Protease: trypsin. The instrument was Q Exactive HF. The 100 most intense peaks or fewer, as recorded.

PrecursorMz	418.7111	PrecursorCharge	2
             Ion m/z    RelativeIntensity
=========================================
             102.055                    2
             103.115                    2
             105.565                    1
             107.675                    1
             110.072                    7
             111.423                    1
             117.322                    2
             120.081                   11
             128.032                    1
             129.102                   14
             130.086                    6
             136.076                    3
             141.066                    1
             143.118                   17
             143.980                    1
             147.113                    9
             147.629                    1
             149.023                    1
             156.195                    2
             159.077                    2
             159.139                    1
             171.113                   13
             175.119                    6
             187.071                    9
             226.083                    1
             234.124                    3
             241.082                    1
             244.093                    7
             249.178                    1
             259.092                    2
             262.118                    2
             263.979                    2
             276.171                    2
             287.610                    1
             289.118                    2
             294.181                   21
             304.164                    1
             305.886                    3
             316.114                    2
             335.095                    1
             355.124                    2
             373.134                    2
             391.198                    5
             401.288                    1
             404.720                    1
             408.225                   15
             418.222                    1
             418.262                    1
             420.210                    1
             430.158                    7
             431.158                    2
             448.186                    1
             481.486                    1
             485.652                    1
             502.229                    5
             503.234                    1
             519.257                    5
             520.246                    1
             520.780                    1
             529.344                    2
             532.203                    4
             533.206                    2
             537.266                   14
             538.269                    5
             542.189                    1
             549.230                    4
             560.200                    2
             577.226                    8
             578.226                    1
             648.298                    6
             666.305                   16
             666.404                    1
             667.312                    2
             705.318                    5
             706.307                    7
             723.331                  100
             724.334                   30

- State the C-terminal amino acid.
  K (lysine).

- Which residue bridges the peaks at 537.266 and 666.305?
  The gap comes to 129.039. The residue that fits is glutamate (E), residue mass 129.043.

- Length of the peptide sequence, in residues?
  It has 7 residues.

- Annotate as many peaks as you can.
  147.11 -> y1 | 294.18 -> y2 | 408.23 -> y3 | 537.27 -> y4 | 666.31 -> y5 | 723.33 -> y6 | 171.11 -> b2 | 129.10 -> y1-18 | 130.09 -> y1-17 | 276.17 -> y2-18 | 391.20 -> y3-17 | 519.26 -> y4-18 | 648.30 -> y5-18 | 705.32 -> y6-18 | 706.31 -> y6-17 | 143.12 -> a2 | 159.08 -> int GE-28 | 187.07 -> int GE | 226.08 -> int EN-18 | 234.12 -> int NF-28 | 241.08 -> int EE-18 | 244.09 -> int EN | 259.09 -> int EE | 262.12 -> int NF | 316.11 -> int GEE | 355.12 -> int EEN-18 | 373.13 -> int EEN | 430.16 -> int GEEN | 102.06 -> immonium E | 120.08 -> immonium F | 431.16 -> int GEEN isotope | 538.27 -> y4 isotope | 667.31 -> y5 isotope | 724.33 -> y6 isotope

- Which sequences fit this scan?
  LGEENFK
Posterior probability: 99%
Alternatives: nothing close

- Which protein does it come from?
  Albumin (ALB, P02768), residues 38 to 44.

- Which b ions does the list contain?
  b2.

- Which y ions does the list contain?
  y1, y2, y3, y4, y5 and y6.